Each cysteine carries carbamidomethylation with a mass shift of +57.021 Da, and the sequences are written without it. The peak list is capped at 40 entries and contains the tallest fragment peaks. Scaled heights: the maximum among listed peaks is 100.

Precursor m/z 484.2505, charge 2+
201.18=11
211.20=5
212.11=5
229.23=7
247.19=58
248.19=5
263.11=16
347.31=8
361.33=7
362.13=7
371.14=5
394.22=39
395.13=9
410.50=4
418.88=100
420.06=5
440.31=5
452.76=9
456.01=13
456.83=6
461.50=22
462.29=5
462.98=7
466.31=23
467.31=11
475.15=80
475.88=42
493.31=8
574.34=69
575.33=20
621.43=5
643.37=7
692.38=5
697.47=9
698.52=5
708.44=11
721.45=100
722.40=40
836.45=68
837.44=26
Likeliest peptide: KM(ox)AQVFDL, probability 99%
Modifications: oxidation on M2; Elemental formula: C43H70N10O13S; Error: +2.1 ppm; Matched intensity: 71%; Cleavages seen: 6 of 7; Neutral mass: 966.486 Da; Order taken from the database: K1-M2
Peak assignments:
  721.45 b6
  418.88 b7 2+
  475.15 prec-H2O 2+
  574.34 b5
  836.45 b7
  247.19 y2
  722.40 b6 isotope
  394.22 y3
  837.44 b7 isotope
  575.33 b5 isotope
  395.13 y3 isotope
  347.31 b3
  493.31 y4
  621.43 y5
  692.38 y6

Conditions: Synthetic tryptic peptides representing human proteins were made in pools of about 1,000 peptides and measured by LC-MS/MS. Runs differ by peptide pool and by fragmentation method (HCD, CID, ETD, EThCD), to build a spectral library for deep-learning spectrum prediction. Sample conditions: run type: standard; material: synthetic tryptic peptide pool. Which instrument and fragmentation? Orbitrap Fusion ETD and CID. Fragment tolerance: 0.5 m/z. Material: synthetic peptides.